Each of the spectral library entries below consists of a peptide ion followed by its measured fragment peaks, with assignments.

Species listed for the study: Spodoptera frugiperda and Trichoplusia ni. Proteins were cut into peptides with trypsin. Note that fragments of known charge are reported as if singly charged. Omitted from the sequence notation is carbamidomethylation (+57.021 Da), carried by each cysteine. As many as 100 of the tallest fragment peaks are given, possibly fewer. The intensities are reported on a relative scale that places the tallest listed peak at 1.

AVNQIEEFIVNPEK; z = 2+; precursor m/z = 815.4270
115.050:0.047
120.081:0.106 imm(F)
129.102:0.210 y1-H2O
130.087:0.087 y1-NH3
132.077:0.417
136.076:0.422
143.118:0.571 a2
147.113:0.252 y1
157.134:0.048
169.097:0.058
171.113:0.371 b2
175.119:0.046
184.072:0.033
185.129:0.088
185.165:0.035
186.124:0.244
195.077:0.035
197.129:0.044
199.108:0.086
201.124:0.038
209.056:0.071
212.103:0.086
214.119:0.180
214.153:0.047
215.116:0.032
221.128:0.043
225.098:0.034
226.082:0.284
226.117:0.049
227.103:0.208
233.165:0.033
235.144:0.388
239.175:0.041
240.134:0.048
242.114:0.044
242.150:0.031
243.109:0.873
244.131:0.040
249.123:0.043
259.092:0.118
261.156:0.307
263.139:0.329
276.156:0.096 y2
278.115:0.235
285.156:0.250 b3
293.161:0.070
302.182:0.244
311.171:0.075 internal VNP
339.168:0.160
341.145:0.072 internal NPE
355.198:0.077 y3-H2O
356.193:0.187 internal NQI
360.224:0.171
373.208:1.000 y3
377.182:0.370
388.150:0.069 internal EEF-H2O
390.203:0.059 internal EFI
406.161:0.173 internal EEF
413.214:0.247 b4
425.204:0.068
450.198:0.073
452.259:0.068
469.242:0.072 y4-H2O
470.225:0.234 y4-NH3
473.310:0.179
481.277:0.070
483.266:0.049
487.252:0.609 y4
492.247:0.073
501.235:0.075
519.247:0.159 internal IEEF
526.300:0.063 b5
550.262:0.045
552.317:0.034
563.284:0.037
565.337:0.035
569.295:0.036 y5-NH3
586.319:0.284 y5
618.314:0.071
643.415:0.082
653.364:0.050
663.345:0.032
664.335:0.041
699.404:0.146 y6
726.302:0.036
732.363:0.032
798.411:0.116
846.472:0.203 y7
862.409:0.077
924.557:0.051
957.499:0.032 y8-H2O
975.514:0.177 y8
1035.589:0.035
1052.615:0.047
1086.545:0.089 y9-H2O
1104.557:0.446 y9
1153.656:0.194
1217.642:0.225 y10
1252.726:0.034
1328.678:0.038 y11-NH3
Estimated confidence: 99%